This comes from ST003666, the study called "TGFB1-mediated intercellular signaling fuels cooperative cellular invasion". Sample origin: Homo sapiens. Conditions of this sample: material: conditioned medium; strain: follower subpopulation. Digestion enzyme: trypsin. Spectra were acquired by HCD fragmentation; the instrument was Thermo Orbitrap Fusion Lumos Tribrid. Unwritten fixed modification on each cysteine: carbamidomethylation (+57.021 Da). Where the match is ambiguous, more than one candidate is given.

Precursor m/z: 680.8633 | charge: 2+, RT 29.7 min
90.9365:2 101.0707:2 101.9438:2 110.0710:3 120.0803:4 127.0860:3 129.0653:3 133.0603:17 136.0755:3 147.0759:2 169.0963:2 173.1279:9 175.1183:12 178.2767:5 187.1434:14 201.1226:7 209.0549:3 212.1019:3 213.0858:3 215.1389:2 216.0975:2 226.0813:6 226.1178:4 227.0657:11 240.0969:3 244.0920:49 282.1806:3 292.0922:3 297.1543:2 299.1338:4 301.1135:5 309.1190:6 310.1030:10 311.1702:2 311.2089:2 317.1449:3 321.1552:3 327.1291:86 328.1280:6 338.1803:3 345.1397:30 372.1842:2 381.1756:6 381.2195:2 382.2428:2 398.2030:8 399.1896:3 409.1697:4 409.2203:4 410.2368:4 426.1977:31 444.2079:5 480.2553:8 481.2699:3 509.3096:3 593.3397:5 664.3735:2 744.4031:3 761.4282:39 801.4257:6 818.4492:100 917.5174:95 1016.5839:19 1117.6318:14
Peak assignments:
175.1183 → y1 +R
338.1803 → y2 +Y
409.2203 → y3 +A
480.2553 → y4 +A
593.3397 → y5 +L
664.3735 → y6 +A
761.4282 → y7 +P
381.2195 → y7 2+
818.4492 → y8 +G
917.5174 → y9 +V
1016.5839 → y10 +V
1117.6318 → y11 +T
244.0920 → b2 +DQ
345.1397 → b3 +T
444.2079 → b4 +V
321.1552 → y2-NH3
744.4031 → y7-NH3
801.4257 → y8-NH3
226.0813 → b2-H2O
227.0657 → b2-NH3
327.1291 → b3-H2O
426.1977 → b4-H2O
216.0975 → a2
317.1449 → a3
169.0963 → internal-PA
173.1279 → internal-TV-CO
201.1226 → internal-TV
226.1178 → internal-GPA
282.1806 → internal-PAL
101.0707 → Imm-Q
136.0755 → Imm-Y
ID: DQTVVGPALAAYR - secure
Modifications: none
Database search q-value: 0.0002
Observed mass: 1359.712 Da
Stretches of unproven order: D1-Q2